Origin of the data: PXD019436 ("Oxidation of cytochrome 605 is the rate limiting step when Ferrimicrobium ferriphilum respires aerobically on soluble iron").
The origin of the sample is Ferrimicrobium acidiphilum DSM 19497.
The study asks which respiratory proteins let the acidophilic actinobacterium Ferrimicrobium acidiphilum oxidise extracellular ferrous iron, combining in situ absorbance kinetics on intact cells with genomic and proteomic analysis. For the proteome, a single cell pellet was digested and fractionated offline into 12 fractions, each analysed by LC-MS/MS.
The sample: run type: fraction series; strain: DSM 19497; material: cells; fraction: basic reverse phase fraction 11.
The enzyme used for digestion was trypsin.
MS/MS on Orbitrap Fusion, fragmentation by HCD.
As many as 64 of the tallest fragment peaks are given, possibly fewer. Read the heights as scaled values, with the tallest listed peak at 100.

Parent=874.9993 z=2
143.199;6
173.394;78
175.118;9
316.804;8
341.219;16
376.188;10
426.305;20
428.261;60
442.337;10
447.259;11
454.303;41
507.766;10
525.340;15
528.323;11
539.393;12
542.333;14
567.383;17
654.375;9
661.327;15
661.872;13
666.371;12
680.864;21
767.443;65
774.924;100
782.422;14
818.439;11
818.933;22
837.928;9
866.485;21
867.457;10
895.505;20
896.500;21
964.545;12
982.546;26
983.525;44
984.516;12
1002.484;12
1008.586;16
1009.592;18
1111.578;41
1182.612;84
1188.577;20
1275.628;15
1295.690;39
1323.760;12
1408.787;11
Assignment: LGVALIAQSQ[+0.9840]PEIPGVR
ID confidence: moderate
Runners-up: LGVALIAQ[+0.9840]SQPEIPGVR (very low)
Protein: Vegetative protein 296 (sufC2, A0A0D8FY49)
Residues: 80-96
Protein's organism: Ferrimicrobium acidiphilum
Neutral mass: 1747.984 Da
Identified fragments, assuming the first: 175.118 -> y1; 428.261 -> y4; 767.443 -> y7; 896.500 -> y8; 983.525 -> y9; 1111.578 -> y10; 1182.612 -> y11; 1295.690 -> y12; 1408.787 -> y13; 341.219 -> b4; 454.303 -> b5; 567.383 -> b6; 982.546 -> b10; 964.545 -> b10-18; 426.305 -> a5; 539.393 -> a6; 866.485 -> precursor-17(2+)